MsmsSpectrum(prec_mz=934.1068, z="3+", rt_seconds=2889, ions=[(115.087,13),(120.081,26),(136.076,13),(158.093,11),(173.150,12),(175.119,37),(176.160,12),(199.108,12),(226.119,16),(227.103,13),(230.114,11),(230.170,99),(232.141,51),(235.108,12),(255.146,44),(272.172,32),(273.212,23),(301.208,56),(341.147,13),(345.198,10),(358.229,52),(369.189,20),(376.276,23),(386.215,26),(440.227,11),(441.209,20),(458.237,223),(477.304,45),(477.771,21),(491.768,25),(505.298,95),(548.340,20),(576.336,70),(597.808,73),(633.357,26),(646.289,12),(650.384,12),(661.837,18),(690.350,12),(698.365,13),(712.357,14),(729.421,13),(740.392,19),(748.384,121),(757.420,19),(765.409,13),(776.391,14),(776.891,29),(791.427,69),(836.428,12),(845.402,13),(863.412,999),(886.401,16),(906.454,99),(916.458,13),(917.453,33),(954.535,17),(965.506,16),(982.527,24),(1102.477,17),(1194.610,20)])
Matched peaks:
458.237 → y4
230.170 → tag ion
597.808 → b8++
232.141 → y2
175.119 → y1
120.081 → imm. F
491.768 → b6++
982.527 → b6
441.209 → y4-NH3
1194.610 → b8
757.420 → b4
740.392 → b4-NH3
661.837 → b9++
954.535 → a6
1102.477 → y12
886.401 → y10
965.506 → b6-NH3
776.391 → b12++
712.357 → b10++
729.421 → a4
341.147 → QPD internal
440.227 → y4-H2O
230.114 → TAG internal
158.093 → y1-NH3
345.198 → b1
First choice: (tmt)-N(deam)RQQPQPDQTAGFSEGGGAADPEGR
Chance of being right: 80%
Not ruled out: (tmt)-NRQ(deam)QPQPDQTAGFSEGGGAADPEGR [10%]; (tmt)-NRQQ(deam)PQPDQTAGFSEGGGAADPEGR [10%]

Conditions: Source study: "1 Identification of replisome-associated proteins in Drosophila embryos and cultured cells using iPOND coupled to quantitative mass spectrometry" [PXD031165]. The sample under study is from Drosophila melanogaster. Conditions of this sample: extract: iPOND streptavidin pull-down of EdU-labelled nascent chromatin; multiplexed conditions: EdU pulse and thymidine chase replicates. Proteins were cut into peptides with trypsin. Fragmentation was done with HCD.